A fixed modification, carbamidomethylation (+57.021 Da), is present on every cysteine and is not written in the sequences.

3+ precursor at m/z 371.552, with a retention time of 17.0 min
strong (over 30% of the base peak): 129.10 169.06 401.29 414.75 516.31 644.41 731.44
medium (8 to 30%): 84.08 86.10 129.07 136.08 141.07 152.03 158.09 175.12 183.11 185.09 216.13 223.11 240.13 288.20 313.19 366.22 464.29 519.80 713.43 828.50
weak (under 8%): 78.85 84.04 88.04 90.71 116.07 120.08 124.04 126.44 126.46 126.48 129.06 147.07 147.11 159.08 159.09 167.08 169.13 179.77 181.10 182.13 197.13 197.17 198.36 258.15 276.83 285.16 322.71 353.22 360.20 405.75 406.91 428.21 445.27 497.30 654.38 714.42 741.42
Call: GQVPSKDILR
Chance of being right: 0.99
Competing matches: nothing close
Modified residues: none
Calculated mass: 1111.6350 Da
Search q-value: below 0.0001
Source protein: Biotin carboxylase (SMACR_09567, A0A8S8ZG96)
Observed mass: 1111.634 Da
Peak labels: 175.12 (y1); 288.20 (y2); 401.29 (y3); 516.31 (y4); 644.41 (y5); 322.71 (y5^2); 731.44 (y6); 366.22 (y6^2); 828.50 (y7); 414.75 (y7^2); 276.83 (y7^3); 464.29 (y8^2); 285.16 (b3); 713.43 (y6-H2O); 714.42 (y6-NH3); 405.75 (y7-H2O^2); 519.80 (y9-NH3^2); 169.06 (b2-NH3); 158.09 (a2); 167.08 (internal PS-H2O); 169.13 (internal VP-CO); 185.09 (internal PS); 197.13 (internal VP); 216.13 (internal SK); 313.19 (internal PSK); 428.21 (internal PSKD); 654.38 (internal PSKDIL); 84.04 (imm(Q-NH3)); 84.08 (imm(K-NH3)); 86.10 (imm(L/I)); 88.04 (imm(D))

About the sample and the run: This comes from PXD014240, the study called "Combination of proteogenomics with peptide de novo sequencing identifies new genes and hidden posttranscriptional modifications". Species sampled: Sordaria macrospora. The sample: strain: R19027 (wild type); genotype: wild type; genome: PRJNA391581; material: mycelium; time: 7 days; medium: BMM liquid medium; method: trypsin digestion, pH 8. Digested with trypsin.